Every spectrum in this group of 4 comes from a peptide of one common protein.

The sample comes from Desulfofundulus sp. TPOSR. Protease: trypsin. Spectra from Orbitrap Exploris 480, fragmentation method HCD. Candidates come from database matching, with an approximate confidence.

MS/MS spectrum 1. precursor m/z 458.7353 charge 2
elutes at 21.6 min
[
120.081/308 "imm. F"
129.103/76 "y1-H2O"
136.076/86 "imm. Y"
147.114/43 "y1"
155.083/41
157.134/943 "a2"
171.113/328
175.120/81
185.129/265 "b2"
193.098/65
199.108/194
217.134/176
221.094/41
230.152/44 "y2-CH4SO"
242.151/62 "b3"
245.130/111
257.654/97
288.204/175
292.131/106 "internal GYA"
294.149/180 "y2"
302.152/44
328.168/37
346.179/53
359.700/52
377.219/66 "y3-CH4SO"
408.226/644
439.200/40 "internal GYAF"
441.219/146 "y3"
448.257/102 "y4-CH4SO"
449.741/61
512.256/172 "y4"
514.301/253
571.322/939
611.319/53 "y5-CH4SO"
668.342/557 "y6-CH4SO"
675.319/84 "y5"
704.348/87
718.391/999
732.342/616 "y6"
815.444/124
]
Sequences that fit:
* ALGYAFM(ox)K, probability 99%
Probable second peptide in the scan: TPFGPELR, 2+, precursor 458.75. Ions: 175.120 (y1); 199.108 (b2); 288.204 (y2); 346.179 (b3); 514.301 (y4); 571.322 (y5); 718.391 (y6); 815.444 (y7)

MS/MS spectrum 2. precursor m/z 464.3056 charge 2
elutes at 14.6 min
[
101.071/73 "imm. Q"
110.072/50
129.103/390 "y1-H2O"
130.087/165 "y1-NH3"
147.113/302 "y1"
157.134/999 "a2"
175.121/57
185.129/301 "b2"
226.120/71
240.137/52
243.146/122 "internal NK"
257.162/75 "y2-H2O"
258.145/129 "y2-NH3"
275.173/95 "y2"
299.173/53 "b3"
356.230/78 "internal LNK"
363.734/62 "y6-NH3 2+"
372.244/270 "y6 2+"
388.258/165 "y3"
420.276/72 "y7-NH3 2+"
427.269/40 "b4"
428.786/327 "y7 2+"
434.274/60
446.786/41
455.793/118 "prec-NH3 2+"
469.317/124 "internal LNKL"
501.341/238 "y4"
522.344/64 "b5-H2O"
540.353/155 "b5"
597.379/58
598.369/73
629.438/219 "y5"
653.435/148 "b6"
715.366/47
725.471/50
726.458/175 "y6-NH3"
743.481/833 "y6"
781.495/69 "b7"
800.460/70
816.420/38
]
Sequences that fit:
* ALNKLLQK, probability 99%

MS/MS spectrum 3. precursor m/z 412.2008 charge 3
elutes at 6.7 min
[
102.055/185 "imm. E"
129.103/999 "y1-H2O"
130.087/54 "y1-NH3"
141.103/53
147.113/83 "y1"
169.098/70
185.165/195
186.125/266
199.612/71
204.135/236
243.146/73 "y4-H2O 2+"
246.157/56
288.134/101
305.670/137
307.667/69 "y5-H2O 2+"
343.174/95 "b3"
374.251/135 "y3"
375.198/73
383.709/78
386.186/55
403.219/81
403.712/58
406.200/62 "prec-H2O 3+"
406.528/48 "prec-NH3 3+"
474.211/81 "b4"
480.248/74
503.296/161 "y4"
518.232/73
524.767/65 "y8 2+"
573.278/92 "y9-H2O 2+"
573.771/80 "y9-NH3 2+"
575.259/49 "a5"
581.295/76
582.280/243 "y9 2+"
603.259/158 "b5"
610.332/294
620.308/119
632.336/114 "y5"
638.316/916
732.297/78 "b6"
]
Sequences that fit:
* ADRMEEEARK, probability 99%
Probable second peptide in the scan: GKGTFEGK, 2+, precursor 412.22. Ions: 186.125 (b2); 204.135 (y2); 480.248 (y4); 581.295 (y5); 620.308 (b6); 638.316 (y6)

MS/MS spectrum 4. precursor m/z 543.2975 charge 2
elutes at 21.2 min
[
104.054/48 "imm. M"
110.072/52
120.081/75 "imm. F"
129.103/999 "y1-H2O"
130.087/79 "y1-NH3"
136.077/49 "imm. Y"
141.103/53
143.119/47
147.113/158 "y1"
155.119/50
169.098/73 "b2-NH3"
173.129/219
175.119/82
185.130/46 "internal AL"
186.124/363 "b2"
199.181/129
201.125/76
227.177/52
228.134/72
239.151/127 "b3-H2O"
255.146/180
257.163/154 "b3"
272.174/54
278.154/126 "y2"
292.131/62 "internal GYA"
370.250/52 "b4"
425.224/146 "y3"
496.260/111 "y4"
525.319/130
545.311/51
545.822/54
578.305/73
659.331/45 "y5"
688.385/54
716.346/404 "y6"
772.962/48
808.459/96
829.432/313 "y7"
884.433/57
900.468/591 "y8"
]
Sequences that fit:
* GKALGYAFMK, probability 99%

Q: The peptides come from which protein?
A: Global transcriptional regulator CodY (codY, A0A1M6EYE4, Desulfofundulus thermosubterraneus).

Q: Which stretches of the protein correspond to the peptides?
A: ALNKLLQK (10-17), GKALGYAFMK (47-56), ALGYAFMK (49-56), ADRMEEEARK (161-170).

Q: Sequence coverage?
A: They cover 28 of 261 residues (11%).